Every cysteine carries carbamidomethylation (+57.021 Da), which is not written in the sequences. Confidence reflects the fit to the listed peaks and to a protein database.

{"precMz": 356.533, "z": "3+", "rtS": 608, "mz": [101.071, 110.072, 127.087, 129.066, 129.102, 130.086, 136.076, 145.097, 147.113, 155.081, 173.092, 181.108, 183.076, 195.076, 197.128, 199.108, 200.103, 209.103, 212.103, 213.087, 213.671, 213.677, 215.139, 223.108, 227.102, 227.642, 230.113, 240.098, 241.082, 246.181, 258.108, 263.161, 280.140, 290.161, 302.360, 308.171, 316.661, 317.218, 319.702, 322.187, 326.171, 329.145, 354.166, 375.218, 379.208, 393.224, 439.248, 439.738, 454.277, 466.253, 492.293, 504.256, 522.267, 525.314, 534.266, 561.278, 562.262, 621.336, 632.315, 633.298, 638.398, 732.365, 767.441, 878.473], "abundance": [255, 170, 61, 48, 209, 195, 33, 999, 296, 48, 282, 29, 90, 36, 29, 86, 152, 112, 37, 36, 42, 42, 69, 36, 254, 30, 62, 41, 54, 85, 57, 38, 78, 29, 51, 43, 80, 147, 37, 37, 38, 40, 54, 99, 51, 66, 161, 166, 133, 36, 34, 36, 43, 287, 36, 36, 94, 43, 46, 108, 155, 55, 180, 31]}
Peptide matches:
#1 TAQEIAHAVK (confidence 99%)
Mods: none
Formula: C46H78N14O15
Calculated mass: 1066.5771 Da
Share of listed intensity explained: 73%
Backbone bonds with an ion: 8 of 9
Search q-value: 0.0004
Neutral mass: 1066.577 Da
Order taken from the database: T1-A2
Fragment annotation:
imm Q: 101.071
imm H: 110.072
y1-H2O: 129.102
y1-NH3: 130.086
a2: 145.097
y1: 147.113
b2-H2O: 155.081
b2: 173.092
internal AH-CO: 181.108
internal AQ: 200.103
internal AH: 209.103
y4++: 227.642
internal QE-CO: 230.113
internal QE-H2O: 240.098
y2: 246.181
internal QE: 258.108
y5++: 263.161
internal AHA: 280.140
internal HAV: 308.171
y3: 317.218
y6++: 319.702
internal IAH: 322.187
internal AQE: 329.145
y7-H2O++: 375.218
internal AHAV: 379.208
internal IAHA: 393.224
y8-H2O++: 439.248
y8-NH3++: 439.738
y4: 454.277
y5: 525.314
y6: 638.398
y7: 767.441
y8-NH3: 878.473

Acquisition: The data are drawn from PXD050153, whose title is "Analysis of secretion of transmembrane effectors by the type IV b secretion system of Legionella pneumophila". The sample analysed here came from Legionella pneumophila. Protein digestion was performed with trypsin. These are HCD spectra acquired on Q Exactive.